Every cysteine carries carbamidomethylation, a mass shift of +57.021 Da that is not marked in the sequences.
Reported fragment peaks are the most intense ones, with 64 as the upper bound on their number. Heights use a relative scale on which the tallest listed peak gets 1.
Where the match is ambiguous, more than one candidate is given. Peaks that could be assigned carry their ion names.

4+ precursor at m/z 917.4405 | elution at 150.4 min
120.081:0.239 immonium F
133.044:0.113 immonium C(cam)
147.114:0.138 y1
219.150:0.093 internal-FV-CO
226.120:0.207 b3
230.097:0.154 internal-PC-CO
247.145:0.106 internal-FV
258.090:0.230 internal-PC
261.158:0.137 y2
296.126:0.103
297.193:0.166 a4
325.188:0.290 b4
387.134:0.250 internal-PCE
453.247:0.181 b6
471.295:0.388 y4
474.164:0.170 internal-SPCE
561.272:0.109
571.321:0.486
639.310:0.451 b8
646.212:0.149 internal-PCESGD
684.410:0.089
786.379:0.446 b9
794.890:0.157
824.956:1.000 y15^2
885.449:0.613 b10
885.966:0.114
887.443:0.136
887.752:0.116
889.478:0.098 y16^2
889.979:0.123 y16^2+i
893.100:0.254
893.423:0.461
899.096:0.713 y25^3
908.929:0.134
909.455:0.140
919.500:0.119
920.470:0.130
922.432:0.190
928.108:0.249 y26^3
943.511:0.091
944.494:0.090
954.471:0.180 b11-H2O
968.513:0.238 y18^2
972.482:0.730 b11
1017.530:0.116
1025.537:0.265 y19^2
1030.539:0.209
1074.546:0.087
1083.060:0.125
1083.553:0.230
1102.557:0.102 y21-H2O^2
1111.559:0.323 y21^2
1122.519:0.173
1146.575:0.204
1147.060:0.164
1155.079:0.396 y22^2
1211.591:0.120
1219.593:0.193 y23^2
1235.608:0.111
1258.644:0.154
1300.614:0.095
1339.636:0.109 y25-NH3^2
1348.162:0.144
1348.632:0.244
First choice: PGAVGAGEFVSPCESGDNTGEPSALEEQRGPLPLNK
Est. probability: 0.99
Elemental formula: C155H244N44O57S
Monoisotopic mass: 3665.7268 Da
Error: +1.7 ppm
Matched intensity: 64%
Cleavages seen: 17 of 35
Source protein: TP53-binding protein 1 (TP53BP1, Q12888)
Protein's organism: Homo sapiens
Residues the ladder does not order: P1-A3, G5-A6, G7-E8, P12-C13, G16-D17, T19-G20, P22-L32, P33-L34

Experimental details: Taxonomy: Homo sapiens. The digest was prepared with trypsin. Fragmentation was done with HCD.